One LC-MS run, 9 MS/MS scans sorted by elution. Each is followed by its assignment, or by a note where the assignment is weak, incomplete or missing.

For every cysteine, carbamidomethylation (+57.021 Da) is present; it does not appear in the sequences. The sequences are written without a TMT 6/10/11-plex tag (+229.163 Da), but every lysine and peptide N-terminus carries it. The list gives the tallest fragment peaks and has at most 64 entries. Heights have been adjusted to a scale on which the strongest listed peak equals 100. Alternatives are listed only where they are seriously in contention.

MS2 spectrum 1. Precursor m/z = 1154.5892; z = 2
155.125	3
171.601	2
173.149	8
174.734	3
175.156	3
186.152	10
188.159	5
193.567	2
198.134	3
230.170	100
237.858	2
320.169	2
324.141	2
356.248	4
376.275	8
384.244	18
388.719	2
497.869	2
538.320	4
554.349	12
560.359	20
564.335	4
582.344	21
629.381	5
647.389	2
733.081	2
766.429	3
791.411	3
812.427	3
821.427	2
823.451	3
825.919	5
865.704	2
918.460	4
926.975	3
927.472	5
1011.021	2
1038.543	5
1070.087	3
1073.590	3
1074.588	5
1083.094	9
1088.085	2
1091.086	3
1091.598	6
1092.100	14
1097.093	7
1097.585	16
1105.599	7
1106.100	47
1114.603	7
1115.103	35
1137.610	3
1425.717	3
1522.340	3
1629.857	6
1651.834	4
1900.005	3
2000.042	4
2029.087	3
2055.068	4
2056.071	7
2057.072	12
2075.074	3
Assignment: PGPTPSGTNVGSSGRS[+79.9663]PSK (95%)
Modified residues: phosphorylation on S16; Precursor error: +0.5 ppm; Measured neutral mass: 2307.164 Da; Residues whose order the peaks leave open: P1-G2, P3-T4, P5-S6, T8-N9, G11-G14, P17-S18
Annotated peaks: 230.170: whole tag, 356.248: a2, 376.275: y1, 384.244: b2, 554.349: a4, 560.359: y3, 564.335: b4-18, 582.344: b4, 629.381: y4-98, 766.429: b6, 791.411: b15(2+), 823.451: b7, 825.919: b16-98(2+), 1038.543: b9, 1073.590: y9-98, 1105.599: p-98(2+), 1137.610: b10, 1425.717: b14

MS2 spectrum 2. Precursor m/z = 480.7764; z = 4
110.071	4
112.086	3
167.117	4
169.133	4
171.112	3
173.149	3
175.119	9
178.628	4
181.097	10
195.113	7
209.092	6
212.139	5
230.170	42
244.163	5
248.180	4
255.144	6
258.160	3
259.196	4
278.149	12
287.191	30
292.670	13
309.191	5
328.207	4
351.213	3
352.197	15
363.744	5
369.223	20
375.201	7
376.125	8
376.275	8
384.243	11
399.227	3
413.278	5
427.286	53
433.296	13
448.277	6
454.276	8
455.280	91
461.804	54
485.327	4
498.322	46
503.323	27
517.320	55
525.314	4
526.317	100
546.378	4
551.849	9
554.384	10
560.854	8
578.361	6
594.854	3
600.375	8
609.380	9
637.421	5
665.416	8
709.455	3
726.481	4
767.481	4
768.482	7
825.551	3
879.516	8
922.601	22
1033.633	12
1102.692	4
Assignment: GPAAPPPT[+79.9663]PVKPPR (99%)
Modified residues: phosphorylation on T8; Precursor error: -1.8 ppm; Measured neutral mass: 1919.076 Da; Residues whose order the peaks leave open: P5-T8
Annotated peaks: 112.086: R-17 immonium, 167.117: PP-28 internal, 175.119: y1, 195.113: PP internal, 230.170: whole tag, 255.144: y2-17, 259.196: a1, 287.191: b1, 351.213: y3-18, 352.197: y3-17, 363.744: y4(2+), 369.223: y3, 376.125: PPT[+79.9663] internal, 384.243: b2, 413.278: y5(2+), 427.286: a3, 455.280: b3, 461.804: y6(2+), 498.322: a4, 503.323: y7-98(2+), 526.317: b4, 551.849: y8-98(2+), 554.384: PVK internal, 600.375: y9-98(2+), 709.455: y4-17, 726.481: y4, 825.551: y5, 922.601: y6, 1102.692: y8-98

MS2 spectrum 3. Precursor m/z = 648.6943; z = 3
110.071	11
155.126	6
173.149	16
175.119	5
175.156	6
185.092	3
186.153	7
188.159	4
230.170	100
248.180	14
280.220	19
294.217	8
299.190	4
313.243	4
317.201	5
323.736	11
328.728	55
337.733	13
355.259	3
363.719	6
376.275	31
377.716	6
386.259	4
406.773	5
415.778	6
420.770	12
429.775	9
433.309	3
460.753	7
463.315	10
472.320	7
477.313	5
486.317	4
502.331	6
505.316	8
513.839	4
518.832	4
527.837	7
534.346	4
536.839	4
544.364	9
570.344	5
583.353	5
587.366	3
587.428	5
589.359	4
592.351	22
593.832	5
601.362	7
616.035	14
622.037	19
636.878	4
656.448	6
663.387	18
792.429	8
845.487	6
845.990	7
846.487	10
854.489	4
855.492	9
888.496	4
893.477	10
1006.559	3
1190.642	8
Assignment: KS[+79.9663]PSLTEASEK (99%)
Modified residues: phosphorylation on S2; Precursor error: +1.3 ppm; Measured neutral mass: 1943.061 Da; Residues whose order the peaks leave open: P3-S4
Annotated peaks: 230.170: whole tag, 294.217: b1(2+), 328.728: b2-98(2+), 376.275: y1, 377.716: b2(2+), 420.770: b4-98(2+), 460.753: b4-18(2+), 477.313: b5-98(2+), 505.316: y2, 527.837: b6-98(2+), 587.428: b1, 592.351: y3, 616.035: p-98(3+), 656.448: b2-98, 663.387: y4, 792.429: y5, 893.477: y6, 1006.559: y7, 1190.642: y9

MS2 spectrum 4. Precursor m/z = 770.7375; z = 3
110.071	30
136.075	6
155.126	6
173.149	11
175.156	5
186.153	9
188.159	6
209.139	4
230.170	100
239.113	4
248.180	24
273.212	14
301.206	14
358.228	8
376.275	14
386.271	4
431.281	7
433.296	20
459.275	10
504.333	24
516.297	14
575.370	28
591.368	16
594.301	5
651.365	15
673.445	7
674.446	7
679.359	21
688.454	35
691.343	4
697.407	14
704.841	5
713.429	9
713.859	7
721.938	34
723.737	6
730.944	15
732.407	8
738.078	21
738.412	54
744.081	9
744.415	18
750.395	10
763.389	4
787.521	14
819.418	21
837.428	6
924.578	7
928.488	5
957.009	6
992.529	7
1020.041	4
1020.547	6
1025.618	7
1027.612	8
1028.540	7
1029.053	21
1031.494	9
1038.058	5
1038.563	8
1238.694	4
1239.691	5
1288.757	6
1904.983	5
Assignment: AGTGYAS[+79.9663]PDRTHVLAAGK (99%)
Modified residues: phosphorylation on S7; Precursor error: -1.2 ppm; Measured neutral mass: 2309.191 Da; Residues whose order the peaks leave open: P8-D9
Annotated peaks: 110.071: H immonium, 136.075: Y immonium, 230.170: whole tag, 239.113: TH internal, 273.212: a1, 301.206: b1, 358.228: b2, 376.275: y1, 431.281: a3, 433.296: y2, 459.275: b3, 504.333: y3, 516.297: b4, 575.370: y4, 591.368: y9(2+), 594.301: b10-98(2+), 651.365: a5, 679.359: b5, 688.454: y5, 697.407: y11(2+), 738.078: p-98(3+), 738.412: p-98(3+) iso1, 750.395: b6, 787.521: y6, 819.418: b7-98, 924.578: y7, 1025.618: y8, 1031.494: b9-98

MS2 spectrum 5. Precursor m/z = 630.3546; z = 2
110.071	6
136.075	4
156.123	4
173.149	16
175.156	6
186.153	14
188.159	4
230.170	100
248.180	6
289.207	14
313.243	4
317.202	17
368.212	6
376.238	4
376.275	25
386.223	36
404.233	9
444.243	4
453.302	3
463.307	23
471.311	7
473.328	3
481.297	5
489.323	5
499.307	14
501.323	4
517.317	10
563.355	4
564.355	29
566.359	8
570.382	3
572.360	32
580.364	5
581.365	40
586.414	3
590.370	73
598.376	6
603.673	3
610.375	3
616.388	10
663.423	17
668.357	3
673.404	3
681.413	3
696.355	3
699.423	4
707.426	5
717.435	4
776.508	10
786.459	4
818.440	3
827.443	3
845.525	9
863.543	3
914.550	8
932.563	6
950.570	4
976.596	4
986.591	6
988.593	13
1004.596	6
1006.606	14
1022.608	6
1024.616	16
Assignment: SS[+79.9663]LVTSK (98%)
Modified residues: phosphorylation on S2; Precursor error: +0.5 ppm; Measured neutral mass: 1258.695 Da; Residues whose order the peaks leave open: none
Annotated peaks: 230.170: whole tag, 289.207: a1, 317.202: b1, 376.275: y1, 386.223: b2-98, 463.307: y2, 499.307: b3-98, 564.355: y3, 581.365: p-98(2+), 598.376: b4-98, 663.423: y4, 668.357: a4, 696.355: b4, 699.423: b5-98, 776.508: y5, 786.459: b6-98, 845.525: y6-98

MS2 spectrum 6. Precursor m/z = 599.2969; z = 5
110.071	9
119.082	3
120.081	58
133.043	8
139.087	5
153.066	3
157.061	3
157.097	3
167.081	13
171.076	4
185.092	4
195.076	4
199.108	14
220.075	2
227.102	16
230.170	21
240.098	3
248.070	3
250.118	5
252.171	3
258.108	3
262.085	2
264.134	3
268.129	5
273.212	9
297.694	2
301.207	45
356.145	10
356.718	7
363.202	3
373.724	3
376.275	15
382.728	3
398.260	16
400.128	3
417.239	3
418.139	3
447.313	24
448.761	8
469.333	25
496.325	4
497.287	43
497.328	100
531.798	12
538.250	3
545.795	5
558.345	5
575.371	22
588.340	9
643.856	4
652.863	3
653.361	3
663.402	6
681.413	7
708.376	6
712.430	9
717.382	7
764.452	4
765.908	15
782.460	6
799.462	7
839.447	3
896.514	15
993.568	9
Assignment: APVPSTCSSTFPEELS[+79.9663]PPSHQAK (99%)
Modified residues: phosphorylation on S16; Precursor error: +0.9 ppm; Measured neutral mass: 2991.448 Da; Residues whose order the peaks leave open: P4-S5, C7-S16
Annotated peaks: 110.071: H immonium, 120.081: F immonium, 133.043: C(cam) immonium, 157.097: PS-28 internal, 167.081: PS-18 internal, 185.092: PS internal, 199.108: PE-28 internal, 220.075: CS-28 internal, 227.102: PE internal, 230.170: whole tag, 248.070: CS internal, 262.085: TC internal, 273.212: a1, 301.207: b1, 356.145: PEE internal, 356.718: y4(2+), 376.275: y1, 398.260: b2, 447.313: y2, 448.761: y6(2+), 469.333: a3, 497.287: y7(2+), 497.328: b3, 531.798: y8-98(2+), 558.345: y3-17, 575.371: y3, 588.340: y9-98(2+), 652.863: y10-98(2+), 653.361: y10-98(2+) iso1, 663.402: b5-18, 681.413: b5, 712.430: y4, 717.382: y11-98(2+), 764.452: b6-18, 765.908: y12-98(2+), 782.460: b6, 799.462: y5, 839.447: y13-98(2+), 896.514: y6, 993.568: y7

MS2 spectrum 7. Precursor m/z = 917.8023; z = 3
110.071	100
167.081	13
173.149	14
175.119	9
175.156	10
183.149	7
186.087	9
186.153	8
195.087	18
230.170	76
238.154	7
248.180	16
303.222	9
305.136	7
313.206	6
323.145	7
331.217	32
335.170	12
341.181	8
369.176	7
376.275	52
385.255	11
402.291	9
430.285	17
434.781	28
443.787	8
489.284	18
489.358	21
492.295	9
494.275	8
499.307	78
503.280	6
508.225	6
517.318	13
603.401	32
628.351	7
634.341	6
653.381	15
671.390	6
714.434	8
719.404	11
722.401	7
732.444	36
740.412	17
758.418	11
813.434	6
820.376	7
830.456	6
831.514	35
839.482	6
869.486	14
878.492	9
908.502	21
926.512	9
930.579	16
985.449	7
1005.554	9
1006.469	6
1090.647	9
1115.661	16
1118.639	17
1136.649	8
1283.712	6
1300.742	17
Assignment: TVSPGS[+79.9663]VS[+79.9663]PIHGQGQVVENLK (80%); or TVS[+79.9663]PGSVS[+79.9663]PIHGQGQVVENLK (20%)
Too few site-determining ions to place the modification firmly.
Measured neutral mass: 2750.385 Da
Annotated peaks for the first candidate: 110.071: H immonium, 186.087: GQ internal, 195.087: HG internal, 230.170: whole tag, 303.222: a1, 323.145: HGQ internal, 331.217: b1, 341.181: VSPG internal, 376.275: y1, 402.291: a2, 430.285: b2, 489.358: y2, 499.307: b3-18, 517.318: b3, 603.401: y3, 653.381: b5-18, 671.390: b5, 714.434: y4-18, 719.404: y11(2+), 732.444: y4, 740.412: b6-98, 820.376: b6-18, 831.514: y5, 839.482: b7-98, 930.579: y6, 1115.661: y8, 1283.712: y10-17, 1300.742: y10

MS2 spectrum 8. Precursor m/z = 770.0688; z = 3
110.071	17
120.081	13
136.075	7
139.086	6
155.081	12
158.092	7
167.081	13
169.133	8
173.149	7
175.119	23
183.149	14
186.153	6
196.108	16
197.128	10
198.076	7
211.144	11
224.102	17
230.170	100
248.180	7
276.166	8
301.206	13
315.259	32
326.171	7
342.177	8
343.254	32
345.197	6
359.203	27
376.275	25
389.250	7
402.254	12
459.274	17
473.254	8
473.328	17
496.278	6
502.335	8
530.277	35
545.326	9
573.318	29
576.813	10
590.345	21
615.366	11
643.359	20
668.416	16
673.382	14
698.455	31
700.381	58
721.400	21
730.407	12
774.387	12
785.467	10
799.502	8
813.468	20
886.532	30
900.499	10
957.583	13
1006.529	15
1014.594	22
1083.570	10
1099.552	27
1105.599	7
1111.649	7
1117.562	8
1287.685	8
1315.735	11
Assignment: ATGNQPPPLVGTYNT[+79.9663]LLSR (40%); or ATGNQPPPLVGT[+79.9663]YNTLLSR (30%); or ATGNQPPPLVGTYNTLLS[+79.9663]R (20%)
Too few site-determining ions to place the modification firmly.
Measured neutral mass: 2307.185 Da
Annotated peaks for the first candidate: 136.075: Y immonium, 158.092: y1-17, 175.119: y1, 230.170: whole tag, 301.206: b1, 402.254: b2, 459.274: b3, 545.326: a4, 573.318: b4, 1006.529: y9-98, 1315.735: y12-98

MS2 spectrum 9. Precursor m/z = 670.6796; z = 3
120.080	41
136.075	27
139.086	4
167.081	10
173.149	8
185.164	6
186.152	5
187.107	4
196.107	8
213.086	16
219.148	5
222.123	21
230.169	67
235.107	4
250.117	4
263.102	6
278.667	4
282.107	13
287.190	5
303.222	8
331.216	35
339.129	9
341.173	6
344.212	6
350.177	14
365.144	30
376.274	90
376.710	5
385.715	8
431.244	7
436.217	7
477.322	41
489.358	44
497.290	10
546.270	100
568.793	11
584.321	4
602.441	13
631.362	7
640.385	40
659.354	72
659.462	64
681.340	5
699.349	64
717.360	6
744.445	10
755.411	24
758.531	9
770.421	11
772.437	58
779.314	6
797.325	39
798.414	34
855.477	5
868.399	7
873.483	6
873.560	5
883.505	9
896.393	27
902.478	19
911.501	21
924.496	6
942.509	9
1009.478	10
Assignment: TPS[+79.9663]SDVLVFDYTK (85%); or TPSS[+79.9663]DVLVFDYTK (15%)
Too few site-determining ions to place the modification firmly.
Modified residues: phosphorylation on S3; Precursor error: +0.3 ppm; Measured neutral mass: 2009.017 Da; Residues whose order the peaks leave open: P2-D5
Annotated peaks for the first candidate: 120.080: F immonium, 136.075: Y immonium, 230.169: whole tag, 235.107: FD-28 internal, 263.102: FD internal, 303.222: a1, 331.216: b1, 376.274: y1, 477.322: y2, 497.290: b3-98, 584.321: b4-98, 640.385: y3, 699.349: b5-98, 755.411: y4, 779.314: b5-18, 797.325: b5, 798.414: b6-98, 868.399: a6, 896.393: b6, 902.478: y5, 911.501: b7-98, 1009.478: b7

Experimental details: The sample comes from Homo sapiens. Sample conditions: strain: HuCCT1; material: biliary tract cancer cells; extract: IMAC phosphopeptide enrichment. Proteins were subjected to digestion with trypsin. Acquired on Q Exactive.